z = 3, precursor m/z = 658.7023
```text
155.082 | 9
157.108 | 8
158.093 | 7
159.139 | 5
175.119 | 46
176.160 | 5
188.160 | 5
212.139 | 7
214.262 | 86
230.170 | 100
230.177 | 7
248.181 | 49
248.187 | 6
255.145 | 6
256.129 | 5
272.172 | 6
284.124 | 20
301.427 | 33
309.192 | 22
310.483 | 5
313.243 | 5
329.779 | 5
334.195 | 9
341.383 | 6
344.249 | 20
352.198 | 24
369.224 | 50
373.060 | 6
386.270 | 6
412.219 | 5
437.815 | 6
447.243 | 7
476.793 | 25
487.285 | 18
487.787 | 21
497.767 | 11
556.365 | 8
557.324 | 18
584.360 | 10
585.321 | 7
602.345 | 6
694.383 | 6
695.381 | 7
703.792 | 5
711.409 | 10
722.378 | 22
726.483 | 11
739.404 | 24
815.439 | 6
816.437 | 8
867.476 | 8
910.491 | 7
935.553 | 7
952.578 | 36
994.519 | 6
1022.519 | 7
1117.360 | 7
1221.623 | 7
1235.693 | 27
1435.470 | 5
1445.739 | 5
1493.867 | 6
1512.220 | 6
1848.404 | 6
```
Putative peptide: [+229.1629]-RDTHPGEPEK[+229.1629]PPR
ID confidence: near certain
Mods: a TMT 6/10/11-plex tag on the N-terminus and a TMT 6/10/11-plex tag on K10 | Elemental formula: C80[13C]8H142N24[15N]2O25 | Calculated monoisotopic mass: 1973.0849 Da | Share of listed intensity explained: 51% | Bond coverage: 9 of 12 | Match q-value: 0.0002 | Protein: Myelin expression factor 2 (Myef2, Q8C854) | Location: 25-37 | Taxon: Mus musculus
Explained peaks: 157.11 (y1-H2O), 158.09 (y1-NH3), 175.12 (y1), 230.17 (intact tag), 255.15 (y2-NH3), 272.17 (y2), 284.12 (PGE internal), 352.20 (y3-NH3), 369.22 (y3), 386.27 (b1), 447.24 (b6++), 476.79 (y6++), 584.36 (PEK[+229.1629] internal), 585.32 (b3-NH3), 602.35 (b3), 711.41 (a4), 722.38 (b4-NH3), 726.48 (y4), 739.40 (b4), 867.48 (PGEPEK[+229.1629] internal), 935.55 (y6-NH3), 952.58 (y6), 1022.52 (b7), 1235.69 (y9)

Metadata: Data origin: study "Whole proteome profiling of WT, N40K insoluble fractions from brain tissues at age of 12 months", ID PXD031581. Biological source: Mus musculus. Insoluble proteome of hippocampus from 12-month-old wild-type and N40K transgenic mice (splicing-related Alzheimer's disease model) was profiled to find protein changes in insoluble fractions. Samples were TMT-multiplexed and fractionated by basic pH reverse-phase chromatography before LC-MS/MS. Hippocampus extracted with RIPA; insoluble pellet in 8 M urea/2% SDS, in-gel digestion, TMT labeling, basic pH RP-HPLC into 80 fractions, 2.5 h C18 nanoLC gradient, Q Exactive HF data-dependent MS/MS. The sample: run type: fraction series; material: hippocampus; time: 12 months of age; extract: RIPA-insoluble fraction (8 M urea, 2% SDS); tmt mix: wild type and N40K transgenic; fraction: 25. For digestion, trypsin was used. The measurements used Q Exactive HF as the mass spectrometer and HCD for fragmentation.